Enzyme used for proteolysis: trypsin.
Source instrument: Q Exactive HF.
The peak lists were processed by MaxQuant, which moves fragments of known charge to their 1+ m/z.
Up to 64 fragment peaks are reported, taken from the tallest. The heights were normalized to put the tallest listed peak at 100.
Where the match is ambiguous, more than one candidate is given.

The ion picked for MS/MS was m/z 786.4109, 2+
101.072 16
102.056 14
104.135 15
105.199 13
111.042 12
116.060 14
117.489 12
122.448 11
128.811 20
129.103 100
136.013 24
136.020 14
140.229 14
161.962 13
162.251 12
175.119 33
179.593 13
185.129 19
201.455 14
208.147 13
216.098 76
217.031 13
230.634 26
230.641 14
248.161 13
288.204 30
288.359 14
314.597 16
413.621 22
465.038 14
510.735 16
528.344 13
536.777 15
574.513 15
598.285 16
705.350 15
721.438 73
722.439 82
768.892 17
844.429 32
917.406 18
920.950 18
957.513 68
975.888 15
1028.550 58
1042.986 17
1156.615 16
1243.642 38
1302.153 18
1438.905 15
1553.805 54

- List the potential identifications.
    QSLSQALNQNAELR (99%)

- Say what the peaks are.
  - b2, 216.098
- y8, 957.513
- y9, 1028.550
- y11, 1243.642
- y1, 175.119
- y7, 844.429
- y2, 288.204
- b6-NH3, 598.285
- y10, 1156.615
- a1, 101.072
- imm(E), 102.056

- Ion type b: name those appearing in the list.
  b2.

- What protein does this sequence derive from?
  Oxysterol-binding protein-related protein 6 (Osbpl6, Q8BXR9), residues 450 to 463.